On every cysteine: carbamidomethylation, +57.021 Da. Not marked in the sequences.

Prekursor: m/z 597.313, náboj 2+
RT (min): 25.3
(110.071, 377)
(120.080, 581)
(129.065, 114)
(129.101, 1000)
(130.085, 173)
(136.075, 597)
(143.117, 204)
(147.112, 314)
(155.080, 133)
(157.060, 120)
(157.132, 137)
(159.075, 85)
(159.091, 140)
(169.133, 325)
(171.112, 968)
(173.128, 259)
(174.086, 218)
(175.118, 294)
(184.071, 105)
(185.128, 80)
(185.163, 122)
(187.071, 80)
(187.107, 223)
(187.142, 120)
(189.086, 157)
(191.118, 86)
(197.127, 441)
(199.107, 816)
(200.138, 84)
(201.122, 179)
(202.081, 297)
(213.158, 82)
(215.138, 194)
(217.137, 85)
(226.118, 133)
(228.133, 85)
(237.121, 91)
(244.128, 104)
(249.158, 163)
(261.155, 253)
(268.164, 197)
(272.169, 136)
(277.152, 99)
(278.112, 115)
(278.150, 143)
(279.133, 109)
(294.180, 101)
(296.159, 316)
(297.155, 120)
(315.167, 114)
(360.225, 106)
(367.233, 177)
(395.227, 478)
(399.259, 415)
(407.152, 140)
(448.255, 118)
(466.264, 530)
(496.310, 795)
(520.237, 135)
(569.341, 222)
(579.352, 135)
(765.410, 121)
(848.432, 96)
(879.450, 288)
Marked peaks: 129.101 [y1-H2O]; 136.075 [imm Y]; 147.112 [y1]; 202.081 [b2]; 879.450 [y7]; 261.155 [y2]; 174.086 [a2]; 130.085 [y1-NH3]; 765.410 [y6]; 297.155 [b3-H2O]; 315.167 [b3]; 360.225 [y3]; 184.071 [b2-H2O]; 244.128 [y2-NH3]
Best match: NSINYELVNK (99%)
Calculated mass: 1192.6088 Da
Cleavages seen: 6 of 9

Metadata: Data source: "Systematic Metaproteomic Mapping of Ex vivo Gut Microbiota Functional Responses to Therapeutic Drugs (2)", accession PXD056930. Experimental condition: organism: human gut metagenome; material: feces (ex vivo cultured gut microbiota). Digestion: trypsin. Mass spectrometer Orbitrap Exploris 480, fragmentation HCD.